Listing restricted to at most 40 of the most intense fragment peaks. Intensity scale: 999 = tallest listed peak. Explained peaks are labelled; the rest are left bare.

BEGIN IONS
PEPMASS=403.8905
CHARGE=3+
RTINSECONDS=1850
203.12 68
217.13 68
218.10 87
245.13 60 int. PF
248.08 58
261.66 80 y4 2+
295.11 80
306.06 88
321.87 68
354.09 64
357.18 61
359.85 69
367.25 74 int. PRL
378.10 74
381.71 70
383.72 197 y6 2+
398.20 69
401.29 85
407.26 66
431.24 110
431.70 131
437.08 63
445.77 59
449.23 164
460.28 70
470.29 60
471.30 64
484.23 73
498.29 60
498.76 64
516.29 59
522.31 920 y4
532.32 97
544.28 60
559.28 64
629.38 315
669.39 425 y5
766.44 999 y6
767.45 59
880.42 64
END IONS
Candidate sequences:
#1 VNMVPFPRLH 90%
Modified residues: none
Calculated monoisotopic mass: 1208.6488 Da
Error: +0.7 ppm
Intensity explained: 50%
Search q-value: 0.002
Observed mass: 1208.650 Da
Residues the ladder does not order: V1-V4, P7-H10

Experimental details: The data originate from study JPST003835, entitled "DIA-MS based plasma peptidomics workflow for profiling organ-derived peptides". Sample origin: Mus musculus. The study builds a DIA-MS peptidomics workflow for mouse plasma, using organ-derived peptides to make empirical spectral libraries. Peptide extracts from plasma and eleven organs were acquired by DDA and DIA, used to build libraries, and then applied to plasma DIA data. The peptides were measured without protease digestion. Note that the instrument was timsTOF HT.